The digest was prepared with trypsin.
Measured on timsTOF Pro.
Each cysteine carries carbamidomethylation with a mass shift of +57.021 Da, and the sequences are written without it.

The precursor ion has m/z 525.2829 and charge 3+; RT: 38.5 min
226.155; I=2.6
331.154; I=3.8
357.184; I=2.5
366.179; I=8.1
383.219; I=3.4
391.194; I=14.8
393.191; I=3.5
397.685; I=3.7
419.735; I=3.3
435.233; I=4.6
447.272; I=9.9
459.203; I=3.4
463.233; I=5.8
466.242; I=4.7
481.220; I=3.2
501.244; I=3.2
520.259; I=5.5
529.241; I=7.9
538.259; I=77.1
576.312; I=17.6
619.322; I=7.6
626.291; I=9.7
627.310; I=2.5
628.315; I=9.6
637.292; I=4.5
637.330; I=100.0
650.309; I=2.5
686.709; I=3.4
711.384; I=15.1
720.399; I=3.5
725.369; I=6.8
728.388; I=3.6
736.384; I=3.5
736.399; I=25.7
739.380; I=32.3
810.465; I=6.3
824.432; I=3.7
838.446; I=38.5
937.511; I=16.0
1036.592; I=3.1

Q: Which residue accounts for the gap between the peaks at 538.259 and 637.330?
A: A difference of 99.071 is observed; it matches valine (V), residue mass 99.068.

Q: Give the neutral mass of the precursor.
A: 1572.827 Da [(m/z − 1.00728) × 3].

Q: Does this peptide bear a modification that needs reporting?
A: No.

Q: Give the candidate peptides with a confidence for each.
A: LPHVEYVVVFTDR - 0.99

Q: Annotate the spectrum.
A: 366.179 -> int HVE; 391.194 -> y3; 419.735 -> b7++; 447.272 -> b4; 463.233 -> int PHVE; 520.259 -> y4-H2O; 529.241 -> int HVEY; 538.259 -> y4; 576.312 -> b5; 619.322 -> y5-H2O; 626.291 -> int PHVEY; 637.330 -> y5; 711.384 -> a6; 736.399 -> y6; 739.380 -> b6; 838.446 -> b7; 937.511 -> b8; 1036.592 -> b9

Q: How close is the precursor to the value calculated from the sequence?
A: The m/z calculates to 525.2840, so the error is -2.0 ppm.